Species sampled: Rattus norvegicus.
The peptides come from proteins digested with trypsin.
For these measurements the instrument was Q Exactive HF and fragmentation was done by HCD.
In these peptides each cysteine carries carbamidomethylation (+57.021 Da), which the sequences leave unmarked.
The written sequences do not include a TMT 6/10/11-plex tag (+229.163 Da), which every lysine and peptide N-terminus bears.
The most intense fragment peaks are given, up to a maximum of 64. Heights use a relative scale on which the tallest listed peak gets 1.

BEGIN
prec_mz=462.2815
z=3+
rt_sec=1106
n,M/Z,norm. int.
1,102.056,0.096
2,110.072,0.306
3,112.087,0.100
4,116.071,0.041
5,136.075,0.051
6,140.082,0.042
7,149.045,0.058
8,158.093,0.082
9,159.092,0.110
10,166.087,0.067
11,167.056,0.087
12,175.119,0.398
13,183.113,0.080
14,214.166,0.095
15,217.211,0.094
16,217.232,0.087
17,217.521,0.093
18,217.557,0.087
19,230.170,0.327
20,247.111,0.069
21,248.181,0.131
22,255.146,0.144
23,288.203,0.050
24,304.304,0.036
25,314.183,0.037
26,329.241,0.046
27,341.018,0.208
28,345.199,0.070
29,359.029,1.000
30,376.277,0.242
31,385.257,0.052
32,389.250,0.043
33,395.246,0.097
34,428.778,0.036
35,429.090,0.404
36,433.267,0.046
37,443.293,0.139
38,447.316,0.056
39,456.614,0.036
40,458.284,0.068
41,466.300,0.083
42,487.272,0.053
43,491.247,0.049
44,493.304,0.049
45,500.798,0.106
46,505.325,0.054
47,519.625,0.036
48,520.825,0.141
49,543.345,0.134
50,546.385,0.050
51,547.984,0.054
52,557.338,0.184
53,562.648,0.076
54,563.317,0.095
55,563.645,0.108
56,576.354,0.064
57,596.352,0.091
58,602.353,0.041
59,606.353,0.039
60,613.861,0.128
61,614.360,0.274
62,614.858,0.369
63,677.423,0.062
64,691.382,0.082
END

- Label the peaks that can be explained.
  {"175.119": "y_1", "385.257": "y_3", "596.352": "y_6", "520.825": "y_8++", "345.199": "b_1", "395.246": "b_3++", "500.798": "b_6++", "557.338": "b_7++", "158.093": "y_1-NH3", "255.146": "y_2-NH3", "112.087": "imm. R-NH3", "230.170": "cleaved tag"}

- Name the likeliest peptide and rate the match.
  DSKPGGLPR (prob. 0.90)

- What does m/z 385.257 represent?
  It is y_3 at m/z 385.257: the last 3 residues (LPR), charge 1+.

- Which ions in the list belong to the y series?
  y1, y3, y6 and y8.

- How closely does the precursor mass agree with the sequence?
  The theoretical m/z is 462.2819, which gives an error of -1.0 ppm.

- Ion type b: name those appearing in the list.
  b1, b3, b6 and b7.